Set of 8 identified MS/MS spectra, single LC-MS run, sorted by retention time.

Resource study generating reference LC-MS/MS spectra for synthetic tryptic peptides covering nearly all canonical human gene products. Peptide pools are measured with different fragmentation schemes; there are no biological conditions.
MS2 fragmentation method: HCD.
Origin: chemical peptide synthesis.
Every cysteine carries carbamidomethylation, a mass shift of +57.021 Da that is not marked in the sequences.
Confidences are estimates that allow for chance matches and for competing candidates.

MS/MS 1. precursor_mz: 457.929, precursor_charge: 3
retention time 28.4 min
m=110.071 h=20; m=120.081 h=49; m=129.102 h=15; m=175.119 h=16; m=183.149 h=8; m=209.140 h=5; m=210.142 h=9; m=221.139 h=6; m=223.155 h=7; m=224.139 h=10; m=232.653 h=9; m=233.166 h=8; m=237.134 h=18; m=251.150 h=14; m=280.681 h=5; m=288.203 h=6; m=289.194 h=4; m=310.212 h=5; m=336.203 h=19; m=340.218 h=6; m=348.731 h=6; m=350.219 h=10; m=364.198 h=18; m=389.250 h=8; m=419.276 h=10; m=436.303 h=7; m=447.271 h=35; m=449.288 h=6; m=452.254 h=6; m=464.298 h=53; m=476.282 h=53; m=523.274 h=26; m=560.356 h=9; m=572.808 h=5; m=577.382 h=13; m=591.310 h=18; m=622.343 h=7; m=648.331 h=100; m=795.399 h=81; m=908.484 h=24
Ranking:
1. KVVHLFGDSTIR: 99%
Ion assignments:
m=110.071 h=20 [imm(H)]; m=120.081 h=49 [imm(F)]; m=129.102 h=15 [?]; m=175.119 h=16 [y1]; m=183.149 h=8 [?]; m=209.140 h=5 [int. VH-CO]; m=210.142 h=9 [?]; m=221.139 h=6 [?]; m=223.155 h=7 [int. HL-CO]; m=224.139 h=10 [b4-NH3²⁺]; m=232.653 h=9 [b4²⁺]; m=233.166 h=8 [?]; m=237.134 h=18 [int. VH]; m=251.150 h=14 [int. HL]; m=280.681 h=5 [b5-NH3²⁺]; m=288.203 h=6 [y2]; m=289.194 h=4 [b5²⁺]; m=310.212 h=5 [b3-NH3]; m=336.203 h=19 [int. VVH]; m=340.218 h=6 [?]; m=348.731 h=6 [?]; m=350.219 h=10 [int. VHL]; m=364.198 h=18 [?]; m=389.250 h=8 [y3]; m=419.276 h=10 [?]; m=436.303 h=7 [a4]; m=447.271 h=35 [b4-NH3]; m=449.288 h=6 [int. VVHL]; m=452.254 h=6 [p-NH3³⁺]; m=464.298 h=53 [b4]; m=476.282 h=53 [y4]; m=523.274 h=26 [y9²⁺]; m=560.356 h=9 [b5-NH3]; m=572.808 h=5 [y10²⁺]; m=577.382 h=13 [b5]; m=591.310 h=18 [y5]; m=622.343 h=7 [y11²⁺]; m=648.331 h=100 [y6]; m=795.399 h=81 [y7]; m=908.484 h=24 [y8]

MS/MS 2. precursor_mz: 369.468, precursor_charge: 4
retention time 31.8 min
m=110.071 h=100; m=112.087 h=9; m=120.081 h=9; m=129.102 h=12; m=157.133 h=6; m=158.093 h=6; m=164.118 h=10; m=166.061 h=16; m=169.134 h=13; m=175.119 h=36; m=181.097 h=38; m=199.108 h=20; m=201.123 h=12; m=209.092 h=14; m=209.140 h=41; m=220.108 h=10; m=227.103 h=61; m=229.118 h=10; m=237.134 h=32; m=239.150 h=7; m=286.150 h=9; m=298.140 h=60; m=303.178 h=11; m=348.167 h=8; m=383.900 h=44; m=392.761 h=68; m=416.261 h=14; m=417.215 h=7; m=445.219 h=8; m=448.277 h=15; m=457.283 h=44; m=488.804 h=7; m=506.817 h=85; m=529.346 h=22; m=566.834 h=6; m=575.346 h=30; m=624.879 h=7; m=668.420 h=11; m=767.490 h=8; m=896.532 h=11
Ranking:
1. EPVHVEVRLLQR: 99%
Ion assignments:
m=110.071 h=100 [imm(H)]; m=112.087 h=9 [imm(R-NH3)]; m=120.081 h=9 [?]; m=129.102 h=12 [?]; m=157.133 h=6 [?]; m=158.093 h=6 [y1-NH3]; m=164.118 h=10 [?]; m=166.061 h=16 [?]; m=169.134 h=13 [?]; m=175.119 h=36 [y1]; m=181.097 h=38 [?]; m=199.108 h=20 [a2]; m=201.123 h=12 [int. VE-CO]; m=209.092 h=14 [b2-H2O]; m=209.140 h=41 [int. VH-CO]; m=220.108 h=10 [?]; m=227.103 h=61 [b2]; m=229.118 h=10 [int. VE]; m=237.134 h=32 [int. VH]; m=239.150 h=7 [?]; m=286.150 h=9 [y2-NH3]; m=298.140 h=60 [?]; m=303.178 h=11 [y2]; m=348.167 h=8 [?]; m=383.900 h=44 [y9³⁺]; m=392.761 h=68 [y6²⁺]; m=416.261 h=14 [y3]; m=417.215 h=7 [?]; m=445.219 h=8 [b4-H2O]; m=448.277 h=15 [y7-H2O²⁺]; m=457.283 h=44 [y7²⁺]; m=488.804 h=7 [?]; m=506.817 h=85 [y8²⁺]; m=529.346 h=22 [y4]; m=566.834 h=6 [y9-NH3²⁺]; m=575.346 h=30 [y9²⁺]; m=624.879 h=7 [y10²⁺]; m=668.420 h=11 [y5-NH3]; m=767.490 h=8 [y6-NH3]; m=896.532 h=11 [y7-NH3]

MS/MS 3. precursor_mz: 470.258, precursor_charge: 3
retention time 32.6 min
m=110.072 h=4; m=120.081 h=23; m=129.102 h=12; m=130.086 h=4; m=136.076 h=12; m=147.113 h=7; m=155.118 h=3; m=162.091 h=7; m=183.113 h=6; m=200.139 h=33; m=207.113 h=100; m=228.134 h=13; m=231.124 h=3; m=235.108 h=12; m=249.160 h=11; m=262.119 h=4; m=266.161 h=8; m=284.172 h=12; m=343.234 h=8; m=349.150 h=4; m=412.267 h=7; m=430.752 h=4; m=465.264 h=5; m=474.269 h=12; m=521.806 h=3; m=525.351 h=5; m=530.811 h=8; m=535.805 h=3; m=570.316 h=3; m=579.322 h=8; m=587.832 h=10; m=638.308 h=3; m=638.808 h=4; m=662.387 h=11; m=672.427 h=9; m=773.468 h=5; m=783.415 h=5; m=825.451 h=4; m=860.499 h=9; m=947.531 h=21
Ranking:
1. SFNLSSTFIKHK: 99%
Ion assignments:
m=110.072 h=4 [imm(H)]; m=120.081 h=23 [imm(F)]; m=129.102 h=12 [y1-H2O]; m=130.086 h=4 [y1-NH3]; m=136.076 h=12 [?]; m=147.113 h=7 [y1]; m=155.118 h=3 [?]; m=162.091 h=7 [?]; m=183.113 h=6 [?]; m=200.139 h=33 [int. NL-CO]; m=207.113 h=100 [a2]; m=228.134 h=13 [int. NL]; m=231.124 h=3 [?]; m=235.108 h=12 [b2]; m=249.160 h=11 [?]; m=262.119 h=4 [int. FN]; m=266.161 h=8 [y2-H2O]; m=284.172 h=12 [y2]; m=343.234 h=8 [?]; m=349.150 h=4 [b3]; m=412.267 h=7 [y3]; m=430.752 h=4 [y7²⁺]; m=465.264 h=5 [y8-H2O²⁺]; m=474.269 h=12 [y8²⁺]; m=521.806 h=3 [y9-H2O²⁺]; m=525.351 h=5 [y4]; m=530.811 h=8 [y9²⁺]; m=535.805 h=3 [?]; m=570.316 h=3 [?]; m=579.322 h=8 [y10-NH3²⁺]; m=587.832 h=10 [y10²⁺]; m=638.308 h=3 [?]; m=638.808 h=4 [?]; m=662.387 h=11 [?]; m=672.427 h=9 [?]; m=773.468 h=5 [y6]; m=783.415 h=5 [?]; m=825.451 h=4 [?]; m=860.499 h=9 [y7]; m=947.531 h=21 [y8]

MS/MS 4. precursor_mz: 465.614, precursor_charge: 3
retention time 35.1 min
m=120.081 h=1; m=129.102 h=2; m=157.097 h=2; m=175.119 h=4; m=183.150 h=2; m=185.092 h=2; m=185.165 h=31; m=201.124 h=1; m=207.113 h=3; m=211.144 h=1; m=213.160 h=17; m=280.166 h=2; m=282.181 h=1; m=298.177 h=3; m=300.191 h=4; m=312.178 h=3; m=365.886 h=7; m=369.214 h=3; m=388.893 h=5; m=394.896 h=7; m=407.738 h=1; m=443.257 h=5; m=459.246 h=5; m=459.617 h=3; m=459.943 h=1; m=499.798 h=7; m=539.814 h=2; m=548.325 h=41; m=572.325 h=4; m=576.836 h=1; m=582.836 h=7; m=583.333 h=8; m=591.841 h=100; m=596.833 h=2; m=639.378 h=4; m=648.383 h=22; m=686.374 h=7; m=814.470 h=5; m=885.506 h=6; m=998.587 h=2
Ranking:
1. VLSPLAKNLFHR: 99%
Ion assignments:
m=120.081 h=1 [imm(F)]; m=129.102 h=2 [?]; m=157.097 h=2 [int. SP-CO]; m=175.119 h=4 [y1]; m=183.150 h=2 [int. PL-CO]; m=185.092 h=2 [int. SP]; m=185.165 h=31 [a2]; m=201.124 h=1 [int. LS]; m=207.113 h=3 [?]; m=211.144 h=1 [int. PL]; m=213.160 h=17 [b2]; m=280.166 h=2 [int. LSP-H2O]; m=282.181 h=1 [b3-H2O]; m=298.177 h=3 [int. LSP]; m=300.191 h=4 [b3]; m=312.178 h=3 [y2]; m=365.886 h=7 [y9³⁺]; m=369.214 h=3 [int. SPLA]; m=388.893 h=5 [?]; m=394.896 h=7 [y10³⁺]; m=407.738 h=1 [y6²⁺]; m=443.257 h=5 [y7²⁺]; m=459.246 h=5 [y3]; m=459.617 h=3 [?]; m=459.943 h=1 [p-NH3³⁺]; m=499.798 h=7 [y8²⁺]; m=539.814 h=2 [y9-NH3²⁺]; m=548.325 h=41 [y9²⁺]; m=572.325 h=4 [y4]; m=576.836 h=1 [?]; m=582.836 h=7 [y10-H2O²⁺]; m=583.333 h=8 [y10-NH3²⁺]; m=591.841 h=100 [y10²⁺]; m=596.833 h=2 [?]; m=639.378 h=4 [y11-H2O²⁺]; m=648.383 h=22 [y11²⁺]; m=686.374 h=7 [y5]; m=814.470 h=5 [y6]; m=885.506 h=6 [y7]; m=998.587 h=2 [y8]

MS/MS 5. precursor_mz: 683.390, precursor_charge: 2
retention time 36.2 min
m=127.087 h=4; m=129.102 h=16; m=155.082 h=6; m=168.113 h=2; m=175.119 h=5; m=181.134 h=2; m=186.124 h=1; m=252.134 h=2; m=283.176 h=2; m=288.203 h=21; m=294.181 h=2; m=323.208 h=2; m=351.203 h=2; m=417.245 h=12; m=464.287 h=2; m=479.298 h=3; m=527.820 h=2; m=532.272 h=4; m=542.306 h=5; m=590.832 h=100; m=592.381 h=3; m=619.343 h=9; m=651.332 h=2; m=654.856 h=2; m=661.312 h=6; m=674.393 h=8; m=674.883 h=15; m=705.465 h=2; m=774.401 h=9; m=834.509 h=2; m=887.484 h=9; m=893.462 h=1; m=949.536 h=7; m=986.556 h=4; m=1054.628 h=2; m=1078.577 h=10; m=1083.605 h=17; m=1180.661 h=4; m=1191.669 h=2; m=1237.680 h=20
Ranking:
1. KGPPVLLEDELR: 99%
Ion assignments:
m=127.087 h=4 [int. GP-CO]; m=129.102 h=16 [?]; m=155.082 h=6 [int. GP]; m=168.113 h=2 [b2-H2O]; m=175.119 h=5 [y1]; m=181.134 h=2 [?]; m=186.124 h=1 [b2]; m=252.134 h=2 [int. GPP]; m=283.176 h=2 [b3]; m=288.203 h=21 [y2]; m=294.181 h=2 [int. PPV]; m=323.208 h=2 [?]; m=351.203 h=2 [int. GPPV]; m=417.245 h=12 [y3]; m=464.287 h=2 [?]; m=479.298 h=3 [b5]; m=527.820 h=2 [?]; m=532.272 h=4 [y4]; m=542.306 h=5 [y9²⁺]; m=590.832 h=100 [y10²⁺]; m=592.381 h=3 [b6]; m=619.343 h=9 [y11²⁺]; m=651.332 h=2 [?]; m=654.856 h=2 [?]; m=661.312 h=6 [y5]; m=674.393 h=8 [?]; m=674.883 h=15 [p-NH3²⁺]; m=705.465 h=2 [b7]; m=774.401 h=9 [y6]; m=834.509 h=2 [b8]; m=887.484 h=9 [y7]; m=893.462 h=1 [?]; m=949.536 h=7 [b9]; m=986.556 h=4 [y8]; m=1054.628 h=2 [?]; m=1078.577 h=10 [b10]; m=1083.605 h=17 [y9]; m=1180.661 h=4 [y10]; m=1191.669 h=2 [b11]; m=1237.680 h=20 [y11]

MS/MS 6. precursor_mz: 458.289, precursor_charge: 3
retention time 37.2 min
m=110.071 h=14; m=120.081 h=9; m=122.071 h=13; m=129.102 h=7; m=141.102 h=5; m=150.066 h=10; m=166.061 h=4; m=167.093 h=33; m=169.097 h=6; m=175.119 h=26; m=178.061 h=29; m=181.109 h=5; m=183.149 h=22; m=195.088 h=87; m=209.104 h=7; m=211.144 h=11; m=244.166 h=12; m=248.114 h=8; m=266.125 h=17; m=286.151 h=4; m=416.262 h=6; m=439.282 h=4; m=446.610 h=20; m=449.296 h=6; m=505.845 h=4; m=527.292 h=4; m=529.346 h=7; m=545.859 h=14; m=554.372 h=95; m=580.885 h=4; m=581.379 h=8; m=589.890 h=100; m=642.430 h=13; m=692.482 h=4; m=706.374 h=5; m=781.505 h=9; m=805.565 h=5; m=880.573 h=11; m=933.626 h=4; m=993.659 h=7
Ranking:
1. GHAPLVRLLLQR: 99%
Ion assignments:
m=110.071 h=14 [imm(H)]; m=120.081 h=9 [?]; m=122.071 h=13 [?]; m=129.102 h=7 [?]; m=141.102 h=5 [int. AP-CO]; m=150.066 h=10 [?]; m=166.061 h=4 [?]; m=167.093 h=33 [a2]; m=169.097 h=6 [int. AP]; m=175.119 h=26 [y1]; m=178.061 h=29 [?]; m=181.109 h=5 [int. HA-CO]; m=183.149 h=22 [int. PL-CO]; m=195.088 h=87 [b2]; m=209.104 h=7 [int. HA]; m=211.144 h=11 [int. PL]; m=244.166 h=12 [?]; m=248.114 h=8 [b3-H2O]; m=266.125 h=17 [b3]; m=286.151 h=4 [y2-NH3]; m=416.262 h=6 [y3]; m=439.282 h=4 [y11³⁺]; m=446.610 h=20 [?]; m=449.296 h=6 [?]; m=505.845 h=4 [y8²⁺]; m=527.292 h=4 [?]; m=529.346 h=7 [y4]; m=545.859 h=14 [y9-NH3²⁺]; m=554.372 h=95 [y9²⁺]; m=580.885 h=4 [?]; m=581.379 h=8 [y10-NH3²⁺]; m=589.890 h=100 [y10²⁺]; m=642.430 h=13 [y5]; m=692.482 h=4 [int. PLVRLL]; m=706.374 h=5 [?]; m=781.505 h=9 [y6-NH3]; m=805.565 h=5 [?]; m=880.573 h=11 [y7-NH3]; m=933.626 h=4 [?]; m=993.659 h=7 [y8-NH3]

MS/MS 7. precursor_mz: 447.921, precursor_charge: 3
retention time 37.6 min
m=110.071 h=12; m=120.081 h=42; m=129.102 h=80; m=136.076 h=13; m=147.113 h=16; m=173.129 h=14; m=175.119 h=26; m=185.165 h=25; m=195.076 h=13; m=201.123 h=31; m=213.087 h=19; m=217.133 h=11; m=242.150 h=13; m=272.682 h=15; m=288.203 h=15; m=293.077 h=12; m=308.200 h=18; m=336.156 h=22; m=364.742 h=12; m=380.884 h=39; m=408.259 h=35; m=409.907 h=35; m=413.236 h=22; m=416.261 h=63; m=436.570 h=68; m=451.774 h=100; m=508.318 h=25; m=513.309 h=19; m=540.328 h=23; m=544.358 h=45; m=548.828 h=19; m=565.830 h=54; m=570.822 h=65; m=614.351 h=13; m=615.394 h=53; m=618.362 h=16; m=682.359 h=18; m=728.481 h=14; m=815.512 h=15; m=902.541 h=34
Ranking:
1. NPDISSLAKQLR: 99%
Ion assignments:
m=110.071 h=12 [?]; m=120.081 h=42 [?]; m=129.102 h=80 [?]; m=136.076 h=13 [?]; m=147.113 h=16 [?]; m=173.129 h=14 [int. IS-CO]; m=175.119 h=26 [y1]; m=185.165 h=25 [?]; m=195.076 h=13 [b2-NH3]; m=201.123 h=31 [int. IS]; m=213.087 h=19 [int. PD]; m=217.133 h=11 [?]; m=242.150 h=13 [int. QL]; m=272.682 h=15 [y4²⁺]; m=288.203 h=15 [y2]; m=293.077 h=12 [?]; m=308.200 h=18 [y5²⁺]; m=336.156 h=22 [?]; m=364.742 h=12 [y6²⁺]; m=380.884 h=39 [?]; m=408.259 h=35 [y7²⁺]; m=409.907 h=35 [y11³⁺]; m=413.236 h=22 [?]; m=416.261 h=63 [y3]; m=436.570 h=68 [?]; m=451.774 h=100 [y8²⁺]; m=508.318 h=25 [y9²⁺]; m=513.309 h=19 [?]; m=540.328 h=23 [?]; m=544.358 h=45 [y4]; m=548.828 h=19 [?]; m=565.830 h=54 [y10²⁺]; m=570.822 h=65 [?]; m=614.351 h=13 [y11²⁺]; m=615.394 h=53 [y5]; m=618.362 h=16 [?]; m=682.359 h=18 [?]; m=728.481 h=14 [y6]; m=815.512 h=15 [y7]; m=902.541 h=34 [y8]

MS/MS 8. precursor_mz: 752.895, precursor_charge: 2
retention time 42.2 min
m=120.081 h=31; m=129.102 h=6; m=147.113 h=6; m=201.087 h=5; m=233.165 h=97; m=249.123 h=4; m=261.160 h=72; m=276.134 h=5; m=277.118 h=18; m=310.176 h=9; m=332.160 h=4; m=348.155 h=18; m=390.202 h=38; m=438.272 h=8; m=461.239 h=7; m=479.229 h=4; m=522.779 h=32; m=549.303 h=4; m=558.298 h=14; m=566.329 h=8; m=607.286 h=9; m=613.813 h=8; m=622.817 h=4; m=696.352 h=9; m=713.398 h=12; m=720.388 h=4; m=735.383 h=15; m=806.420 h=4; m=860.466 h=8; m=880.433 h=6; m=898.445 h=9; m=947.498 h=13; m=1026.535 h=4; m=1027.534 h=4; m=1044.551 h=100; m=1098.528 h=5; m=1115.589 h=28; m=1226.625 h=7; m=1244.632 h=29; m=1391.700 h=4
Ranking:
1. LFEAPSFFQKYK: 99%
Ion assignments:
m=120.081 h=31 [imm(F)]; m=129.102 h=6 [y1-H2O]; m=147.113 h=6 [y1]; m=201.087 h=5 [int. EA]; m=233.165 h=97 [a2]; m=249.123 h=4 [int. FE-CO]; m=261.160 h=72 [b2]; m=276.134 h=5 [int. FQ]; m=277.118 h=18 [int. FE]; m=310.176 h=9 [y2]; m=332.160 h=4 [int. PSF]; m=348.155 h=18 [int. FEA]; m=390.202 h=38 [b3]; m=438.272 h=8 [y3]; m=461.239 h=7 [b4]; m=479.229 h=4 [int. PSFF]; m=522.779 h=32 [y8²⁺]; m=549.303 h=4 [y4-NH3]; m=558.298 h=14 [?]; m=566.329 h=8 [y4]; m=607.286 h=9 [int. PSFFQ]; m=613.813 h=8 [y10-H2O²⁺]; m=622.817 h=4 [y10²⁺]; m=696.352 h=9 [y11²⁺]; m=713.398 h=12 [y5]; m=720.388 h=4 [?]; m=735.383 h=15 [int. PSFFQK]; m=806.420 h=4 [?]; m=860.466 h=8 [y6]; m=880.433 h=6 [?]; m=898.445 h=9 [?]; m=947.498 h=13 [y7]; m=1026.535 h=4 [y8-H2O]; m=1027.534 h=4 [y8-H2O+i]; m=1044.551 h=100 [y8]; m=1098.528 h=5 [?]; m=1115.589 h=28 [y9]; m=1226.625 h=7 [y10-H2O]; m=1244.632 h=29 [y10]; m=1391.700 h=4 [y11]